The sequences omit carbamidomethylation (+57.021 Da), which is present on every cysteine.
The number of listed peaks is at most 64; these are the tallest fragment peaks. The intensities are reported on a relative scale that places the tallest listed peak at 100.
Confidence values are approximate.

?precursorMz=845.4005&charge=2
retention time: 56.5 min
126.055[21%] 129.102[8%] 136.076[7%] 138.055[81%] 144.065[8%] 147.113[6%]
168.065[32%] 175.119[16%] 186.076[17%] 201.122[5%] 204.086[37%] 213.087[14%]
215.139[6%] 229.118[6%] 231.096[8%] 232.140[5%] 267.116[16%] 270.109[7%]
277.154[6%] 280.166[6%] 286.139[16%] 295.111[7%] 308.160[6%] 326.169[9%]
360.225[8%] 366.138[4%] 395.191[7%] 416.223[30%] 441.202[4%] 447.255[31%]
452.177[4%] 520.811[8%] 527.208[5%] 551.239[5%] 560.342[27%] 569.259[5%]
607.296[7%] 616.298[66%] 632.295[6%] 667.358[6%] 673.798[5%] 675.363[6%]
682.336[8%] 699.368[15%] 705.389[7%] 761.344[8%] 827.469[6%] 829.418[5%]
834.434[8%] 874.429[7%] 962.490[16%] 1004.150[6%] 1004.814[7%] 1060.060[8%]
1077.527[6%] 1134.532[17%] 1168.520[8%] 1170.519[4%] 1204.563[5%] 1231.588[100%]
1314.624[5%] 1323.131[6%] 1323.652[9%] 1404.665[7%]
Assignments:
| m/z | ion |
|---|---|
| 175.119 | y1 |
| 705.389 | y6 |
| 834.434 | y7 |
| 962.490 | y8 |
| 1077.527 | y9 |
| 1134.532 | y10 |
| 1231.588 | y11 |
| 616.298 | y11^2+ |
| 231.096 | b2 |
| 607.296 | y11-18^2+ |
| 213.087 | b2-18 |
| 326.169 | b3-18 |
| 441.202 | b4-18 |
| 270.109 | DPG internal |
| 527.208 | PGDQE internal |
Best candidate: ETLDPGDQETNTTIR
Confidence: very strong, 99%
Mods: none | Elemental formula: C68H112N20O30 | Calculated monoisotopic mass: 1688.7853 Da | Precursor mass error: +0.7 ppm | Matched intensity: 34% | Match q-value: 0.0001 | Organism: Mus musculus | Precursor neutral mass: 1688.786 Da | Residues the ladder does not order: E1-T2, L3-D4, T10-I14

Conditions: In terms of species, the sample is from Mus musculus. Sample conditions: strain: Pkd1 flox/flox; Pax8rtTA; TetOCre; material: primary kidney cell culture; extract: anti-Anks3 immunoprecipitate, 75 kDa gel band. The proteins were cleaved with trypsin. Tandem mass spectra were obtained on Q Exactive Plus.